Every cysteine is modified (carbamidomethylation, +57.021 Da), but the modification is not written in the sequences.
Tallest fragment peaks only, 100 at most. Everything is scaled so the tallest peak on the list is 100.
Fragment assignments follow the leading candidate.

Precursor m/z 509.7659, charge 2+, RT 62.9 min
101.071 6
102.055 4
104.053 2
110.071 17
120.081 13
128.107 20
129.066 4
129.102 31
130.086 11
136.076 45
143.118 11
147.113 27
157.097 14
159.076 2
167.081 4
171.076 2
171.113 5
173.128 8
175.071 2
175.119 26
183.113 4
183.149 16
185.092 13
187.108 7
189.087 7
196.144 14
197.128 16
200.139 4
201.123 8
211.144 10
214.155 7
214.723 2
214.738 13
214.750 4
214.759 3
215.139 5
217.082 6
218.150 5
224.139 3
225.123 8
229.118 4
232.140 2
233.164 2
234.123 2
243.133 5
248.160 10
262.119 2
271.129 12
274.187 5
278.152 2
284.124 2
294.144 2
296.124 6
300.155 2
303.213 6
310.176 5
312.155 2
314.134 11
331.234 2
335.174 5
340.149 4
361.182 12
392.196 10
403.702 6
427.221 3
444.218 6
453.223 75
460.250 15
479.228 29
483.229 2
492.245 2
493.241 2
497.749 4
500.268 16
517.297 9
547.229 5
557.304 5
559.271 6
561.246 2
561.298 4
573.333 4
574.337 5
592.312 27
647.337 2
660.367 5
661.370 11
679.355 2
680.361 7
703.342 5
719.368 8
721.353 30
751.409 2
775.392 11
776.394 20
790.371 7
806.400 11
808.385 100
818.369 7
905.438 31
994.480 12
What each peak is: [(102.06, "imm(E)"), (104.05, "imm(M)"), (129.10, "y1-H2O"), (130.09, "y1-NH3"), (147.11, "y1"), (183.15, "a2"), (211.14, "b2"), (278.15, "y2"), (296.12, "PSE-H2O internal"), (314.13, "PSE internal"), (335.17, "y3"), (361.18, "y7++"), (392.20, "y4"), (427.22, "b4"), (444.22, "y9-H2O++"), (453.22, "y9++"), (479.23, "y5"), (592.31, "y6"), (703.34, "y7-H2O"), (721.35, "y7"), (790.37, "y8-H2O"), (808.39, "y8"), (905.44, "y9")]
Putative peptide: LPSELSGGMK (prob. 0.99)
Calculated mass: 1017.5165 Da; Intensity explained: 45%; Backbone bonds with an ion: 9 of 9; Stretches of unproven order: none

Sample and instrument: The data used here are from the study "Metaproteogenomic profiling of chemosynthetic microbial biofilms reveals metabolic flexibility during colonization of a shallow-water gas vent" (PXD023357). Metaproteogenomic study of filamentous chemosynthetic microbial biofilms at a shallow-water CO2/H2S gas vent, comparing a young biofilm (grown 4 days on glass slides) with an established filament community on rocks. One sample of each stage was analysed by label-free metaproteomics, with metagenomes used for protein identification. Recorded for this sample: organism: microbial mat metagenome (Epsilon- and Gammaproteobacteria); material: filamentous microbial biofilm; setting: shallow-water marine gas vent, about 3 m depth; extract: total protein, Laemmli buffer and urea, in-gel trypsin digest; method: label-free nanoLC-MS/MS, C18, Q Exactive HF, data-dependent acquisition. The sample was digested using trypsin.